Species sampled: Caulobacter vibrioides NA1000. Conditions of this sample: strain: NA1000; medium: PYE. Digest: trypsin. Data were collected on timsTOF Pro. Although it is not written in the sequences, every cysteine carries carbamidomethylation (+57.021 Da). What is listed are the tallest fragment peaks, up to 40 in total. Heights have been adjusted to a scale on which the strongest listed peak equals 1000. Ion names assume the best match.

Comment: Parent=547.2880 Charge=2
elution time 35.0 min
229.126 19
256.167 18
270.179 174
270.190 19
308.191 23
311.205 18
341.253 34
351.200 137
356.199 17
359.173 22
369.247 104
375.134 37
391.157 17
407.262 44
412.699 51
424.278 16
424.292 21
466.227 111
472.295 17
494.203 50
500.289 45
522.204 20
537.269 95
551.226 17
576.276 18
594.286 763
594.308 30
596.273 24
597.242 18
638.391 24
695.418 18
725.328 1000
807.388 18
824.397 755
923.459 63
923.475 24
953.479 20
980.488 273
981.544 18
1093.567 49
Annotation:
y3: 351.200
y4: 466.227
y5: 537.269
y6: 594.286
y7: 725.328
y8: 824.397
y8++: 412.699
y9: 923.459
y10: 980.488
b3: 270.179
b4: 369.247
b5: 500.289
y6-H2O: 576.276
a4: 341.253
a5: 472.295
prec: 1093.567
int. GVV: 256.167
int. VMGA: 359.173
int. MGAD: 375.134
int. GADF: 391.157
Putative IDs:
* LGVVMGADFGK (0.99)
PTMs: none
Molecular formula: C49H80N12O14S
Precursor error: -2.1 ppm
Share of listed intensity explained: 89%
Cleavages seen: 8 of 10
Protein match: Autotransporter protein (CCNA_00290, A0A0H3C5K7)
Neutral mass: 1092.561 Da